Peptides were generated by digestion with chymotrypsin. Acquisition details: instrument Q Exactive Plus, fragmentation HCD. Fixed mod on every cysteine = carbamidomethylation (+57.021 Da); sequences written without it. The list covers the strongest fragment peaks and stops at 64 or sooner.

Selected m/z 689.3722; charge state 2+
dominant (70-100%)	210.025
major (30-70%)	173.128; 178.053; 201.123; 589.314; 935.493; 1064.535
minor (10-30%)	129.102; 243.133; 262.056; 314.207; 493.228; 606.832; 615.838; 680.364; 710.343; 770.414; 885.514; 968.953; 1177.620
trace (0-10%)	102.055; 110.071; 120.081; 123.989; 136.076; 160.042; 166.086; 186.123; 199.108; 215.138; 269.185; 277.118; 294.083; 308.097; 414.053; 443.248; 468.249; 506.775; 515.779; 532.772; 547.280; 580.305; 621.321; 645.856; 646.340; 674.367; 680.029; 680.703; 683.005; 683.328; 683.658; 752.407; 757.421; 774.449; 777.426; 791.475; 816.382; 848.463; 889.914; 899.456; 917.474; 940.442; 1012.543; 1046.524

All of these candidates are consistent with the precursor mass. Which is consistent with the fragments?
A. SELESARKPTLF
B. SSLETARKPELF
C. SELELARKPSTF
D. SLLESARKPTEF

(D)
Matched fragment ions of the b and y series: 3 for A, 3 for B, 3 for C and 18 for D.

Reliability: confident
Marked peaks:
102.055	immonium E
120.081	immonium F
166.086	y_1+
173.128	a_2+
199.108	int(PT)
201.123	b_2+
215.138	int(LE-CO)
243.133	int(LE)
277.118	y_2-H2O+
314.207	b_3+
443.248	b_4+
468.249	y_8++
493.228	y_4+
532.772	y_9++
580.305	y_10-H2O++
589.314	y_10++
606.832	b_11++
621.321	y_5+
645.856	y_11++
680.364	prec-H2O++
757.421	b_7+
777.426	y_6+
848.463	y_7+
885.514	b_8+
917.474	y_8-H2O+
935.493	y_8+
1046.524	y_9-H2O+
1064.535	y_9+
1177.620	y_10+